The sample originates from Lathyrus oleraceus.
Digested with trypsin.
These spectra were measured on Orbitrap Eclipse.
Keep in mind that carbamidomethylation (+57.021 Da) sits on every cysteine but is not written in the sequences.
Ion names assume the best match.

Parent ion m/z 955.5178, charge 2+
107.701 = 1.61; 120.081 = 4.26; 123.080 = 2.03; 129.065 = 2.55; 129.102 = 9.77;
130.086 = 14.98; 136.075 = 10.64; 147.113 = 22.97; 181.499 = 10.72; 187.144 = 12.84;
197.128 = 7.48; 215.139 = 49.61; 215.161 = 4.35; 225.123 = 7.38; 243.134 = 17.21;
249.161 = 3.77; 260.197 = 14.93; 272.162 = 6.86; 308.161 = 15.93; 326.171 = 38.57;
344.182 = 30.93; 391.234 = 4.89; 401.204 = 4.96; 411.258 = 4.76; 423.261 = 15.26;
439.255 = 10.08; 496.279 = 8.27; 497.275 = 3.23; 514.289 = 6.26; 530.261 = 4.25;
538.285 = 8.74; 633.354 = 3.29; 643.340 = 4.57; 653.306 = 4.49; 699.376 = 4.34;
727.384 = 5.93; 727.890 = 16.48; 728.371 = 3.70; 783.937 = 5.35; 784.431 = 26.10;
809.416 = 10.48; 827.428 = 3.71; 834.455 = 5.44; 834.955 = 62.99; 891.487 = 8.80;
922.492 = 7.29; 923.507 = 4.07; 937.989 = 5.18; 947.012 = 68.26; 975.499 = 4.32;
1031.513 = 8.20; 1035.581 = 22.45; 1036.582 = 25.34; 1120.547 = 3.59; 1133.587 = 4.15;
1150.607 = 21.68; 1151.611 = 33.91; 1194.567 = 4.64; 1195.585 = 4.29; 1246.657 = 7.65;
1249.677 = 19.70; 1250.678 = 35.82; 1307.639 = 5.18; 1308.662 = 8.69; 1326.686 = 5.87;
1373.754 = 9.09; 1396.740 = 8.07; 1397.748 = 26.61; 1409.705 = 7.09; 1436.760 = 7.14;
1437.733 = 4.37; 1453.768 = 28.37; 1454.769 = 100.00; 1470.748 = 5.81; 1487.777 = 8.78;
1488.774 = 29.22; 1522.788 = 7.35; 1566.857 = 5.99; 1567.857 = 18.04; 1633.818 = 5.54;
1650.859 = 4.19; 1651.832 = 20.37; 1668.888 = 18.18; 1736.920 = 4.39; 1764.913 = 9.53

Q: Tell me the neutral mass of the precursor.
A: 1909.021 Da, the result of (m/z minus 1.00728) times 2.

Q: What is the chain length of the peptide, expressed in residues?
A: 16 amino acid residues.

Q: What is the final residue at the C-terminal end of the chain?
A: Lysine, K.

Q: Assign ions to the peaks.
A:
147.113: y1 +K
260.197: y2 +I
423.261: y3 +Y
538.285: y4 +D
653.306: y5 +D
809.416: y6 +R
922.492: y7 +L
1035.581: y8 +L
1150.607: y9 +D
1249.677: y10 +V
1396.740: y11 +F
1453.768: y12 +G
727.384: y12²⁺
1566.857: y13 +L
783.937: y13²⁺
834.455: y14²⁺ +T
243.134: b2 +EI
344.182: b3 +T
514.289: b5 +LG
1487.777: b13
1650.859: b14 +Y
129.102: y1-H2O
130.086: y1-NH3
1133.587: y9-NH3
1436.760: y12-NH3
225.123: b2-H2O
326.171: b3-H2O
439.255: b4-H2O
496.279: b5-H2O
643.340: b6-H2O
1470.748: b13-NH3
1633.818: b14-NH3
215.139: a2
947.012: precursor-NH3²⁺
272.162: TLG internal
120.081: immonium F
136.075: immonium Y
1036.582: y8 13C

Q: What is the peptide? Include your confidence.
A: EITLGFVDLLRDDYIK
Probability correct: 0.99
Runners-up: none close

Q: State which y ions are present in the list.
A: y1, y2, y3, y4, y5, y6, y7, y8, y9, y10, y11, y12, y13 and y14.